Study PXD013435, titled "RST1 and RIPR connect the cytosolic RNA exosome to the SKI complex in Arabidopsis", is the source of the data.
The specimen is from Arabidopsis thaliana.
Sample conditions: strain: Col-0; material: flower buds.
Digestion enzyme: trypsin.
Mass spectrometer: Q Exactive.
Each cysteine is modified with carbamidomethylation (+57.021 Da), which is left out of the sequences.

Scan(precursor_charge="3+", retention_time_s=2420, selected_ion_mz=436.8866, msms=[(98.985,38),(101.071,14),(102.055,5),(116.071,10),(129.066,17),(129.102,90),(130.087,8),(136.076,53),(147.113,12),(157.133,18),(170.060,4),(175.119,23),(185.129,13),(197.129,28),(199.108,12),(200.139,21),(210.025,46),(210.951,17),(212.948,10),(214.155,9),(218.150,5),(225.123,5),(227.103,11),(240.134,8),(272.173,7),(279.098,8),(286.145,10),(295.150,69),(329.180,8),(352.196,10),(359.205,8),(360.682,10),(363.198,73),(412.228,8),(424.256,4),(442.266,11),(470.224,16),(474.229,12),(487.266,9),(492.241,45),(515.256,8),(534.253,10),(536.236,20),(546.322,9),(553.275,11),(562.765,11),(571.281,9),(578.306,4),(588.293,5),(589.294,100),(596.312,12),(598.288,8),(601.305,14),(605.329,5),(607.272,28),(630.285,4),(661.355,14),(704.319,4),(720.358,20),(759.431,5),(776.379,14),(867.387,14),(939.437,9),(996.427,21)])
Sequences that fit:
1) IAKEYDPESTR 0.99
Molecular formula: C56H89N15O21 | Calculated mass: 1307.6357 Da | Mass error: +1.7 ppm | Intensity explained: 54% | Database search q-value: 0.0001 | Order taken from the database: S9-T10
Fragment annotation:
- 175.119: y1 +R
- 363.198: y3 +ST
- 492.241: y4 +E
- 589.294: y5 +P
- 295.150: y5(2+)
- 704.319: y6 +D
- 867.387: y7 +Y
- 996.427: y8 +E
- 562.765: y9(2+) +K
- 598.288: y10(2+) +A
- 185.129: b2 +IA
- 442.266: b4 +KE
- 605.329: b5 +Y
- 720.358: b6 +D
- 360.682: b6(2+)
- 474.229: y4-H2O
- 571.281: y5-H2O
- 286.145: y5-H2O(2+)
- 424.256: b4-H2O
- 157.133: a2
- 199.108: int PE-CO
- 200.139: int AK
- 227.103: int PE
- 279.098: int YD
- 329.180: int AKE
- 536.236: int KEYD
- 102.055: imm E
- 136.076: imm Y
Probable co-eluting peptide: QIGAYDDAEKAK, charge 3, m/z 436.89; its peaks: y1 147.113, y2 218.150, y5 546.322, y6 661.355, y7 776.379, y8 939.437